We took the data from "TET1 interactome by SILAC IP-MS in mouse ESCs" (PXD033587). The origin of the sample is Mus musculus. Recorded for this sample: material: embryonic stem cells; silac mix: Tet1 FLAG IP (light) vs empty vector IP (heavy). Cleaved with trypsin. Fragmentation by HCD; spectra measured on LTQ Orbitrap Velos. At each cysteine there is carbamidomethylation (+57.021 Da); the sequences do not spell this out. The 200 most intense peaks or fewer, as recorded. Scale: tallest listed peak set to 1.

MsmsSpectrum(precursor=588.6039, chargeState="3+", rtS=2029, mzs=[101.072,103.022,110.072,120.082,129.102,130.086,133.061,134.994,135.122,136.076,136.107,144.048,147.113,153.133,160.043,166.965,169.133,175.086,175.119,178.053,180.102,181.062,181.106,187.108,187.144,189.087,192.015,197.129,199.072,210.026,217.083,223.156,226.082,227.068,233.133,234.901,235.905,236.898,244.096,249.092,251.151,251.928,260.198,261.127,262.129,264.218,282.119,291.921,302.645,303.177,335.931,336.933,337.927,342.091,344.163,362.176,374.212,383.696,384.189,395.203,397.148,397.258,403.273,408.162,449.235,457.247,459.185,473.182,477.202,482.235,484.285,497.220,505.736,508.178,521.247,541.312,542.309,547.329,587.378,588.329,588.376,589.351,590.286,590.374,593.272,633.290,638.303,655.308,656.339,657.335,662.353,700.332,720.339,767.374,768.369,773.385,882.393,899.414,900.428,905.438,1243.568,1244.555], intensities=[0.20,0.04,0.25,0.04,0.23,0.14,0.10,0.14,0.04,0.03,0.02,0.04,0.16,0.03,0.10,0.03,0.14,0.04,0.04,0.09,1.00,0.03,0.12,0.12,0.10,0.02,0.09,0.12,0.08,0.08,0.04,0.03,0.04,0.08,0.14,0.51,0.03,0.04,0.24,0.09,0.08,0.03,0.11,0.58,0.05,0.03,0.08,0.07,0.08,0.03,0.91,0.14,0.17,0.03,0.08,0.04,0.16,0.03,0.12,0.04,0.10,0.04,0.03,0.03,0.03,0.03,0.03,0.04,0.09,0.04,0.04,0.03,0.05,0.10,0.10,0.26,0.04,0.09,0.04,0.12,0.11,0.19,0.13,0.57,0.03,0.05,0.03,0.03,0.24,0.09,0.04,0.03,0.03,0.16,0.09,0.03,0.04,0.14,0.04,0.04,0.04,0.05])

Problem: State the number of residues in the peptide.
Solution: The peptide is 15 residues long.

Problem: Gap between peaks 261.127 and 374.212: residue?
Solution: The gap comes to 113.085. The residue that fits is leucine or isoleucine (L/I), residue mass 113.084.

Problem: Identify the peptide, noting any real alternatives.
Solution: IM(ox)IM(ox)TDQDQDGSHIK
Certainty: 99%
Competing matches: -

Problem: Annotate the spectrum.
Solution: b2 = 261.13 | y5 = 541.31 | Imm-H = 110.07 | y6 = 656.34 | y1-H2O = 129.10 | Imm-Q = 101.07 | b3 = 374.21 | y7-NH3 = 767.37 | y1 = 147.11 | a2 = 233.13 | y8 = 899.41 | y1-NH3 = 130.09 | b2-CH4SO = 197.13 | y7-NH3 2+ = 384.19 | y2 = 260.20 | b4 = 521.25 | internal DGSH = 397.15 | internal IM(ox)TD = 477.20 | internal IM(ox)T-H2O = 344.16 | internal GSH = 282.12 | b2 isotope = 262.13 | y9-NH3 2+ = 505.74 | y11 = 1243.57 | internal GSHI = 395.20 | y4 = 484.29 | y3 = 397.26 | y8-NH3 = 882.39 | internal IM(ox)T = 362.18 | internal M(ox)IM(ox) = 408.16 | y7-H2O 2+ = 383.70 | b4-CH4SO = 457.25

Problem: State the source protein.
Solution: DNA topoisomerase 2-alpha (Top2a, Q01320), residues 535 to 549 (not unique: other genes encoding it, 1).